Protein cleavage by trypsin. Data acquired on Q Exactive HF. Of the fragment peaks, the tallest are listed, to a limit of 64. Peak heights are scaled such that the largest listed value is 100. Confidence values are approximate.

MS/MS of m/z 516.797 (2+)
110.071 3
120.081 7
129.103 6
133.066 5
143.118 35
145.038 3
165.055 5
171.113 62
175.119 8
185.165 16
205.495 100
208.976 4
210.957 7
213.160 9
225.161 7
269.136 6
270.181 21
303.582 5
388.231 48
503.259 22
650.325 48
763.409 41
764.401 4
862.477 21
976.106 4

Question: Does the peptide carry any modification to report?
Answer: No modification to report.

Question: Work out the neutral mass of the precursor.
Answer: In daltons, 1031.579, from (m/z − 1.00728) × 2.

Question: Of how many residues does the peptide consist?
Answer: A total of 10 residues.

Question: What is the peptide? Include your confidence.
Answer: VAVLFDVGGR
Probability correct: 99%

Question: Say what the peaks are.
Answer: y(1)+ 175.119, y(4)+ 388.231, y(5)+ 503.259, y(6)+ 650.325, y(7)+ 763.409, y(8)+ 862.477, b(2)+ 171.113, b(3)+ 270.181, a(2)+ 143.118, int. VL-CO 185.165, int. VL 213.160, F immonium 120.081

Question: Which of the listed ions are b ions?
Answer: b2 and b3.

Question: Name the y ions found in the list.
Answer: y1, y4, y5, y6, y7 and y8.

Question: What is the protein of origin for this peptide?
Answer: Uncharacterized lipoprotein PF1695 (PF1695, Q8U0A4), residues 35 to 44.

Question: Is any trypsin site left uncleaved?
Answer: It has none.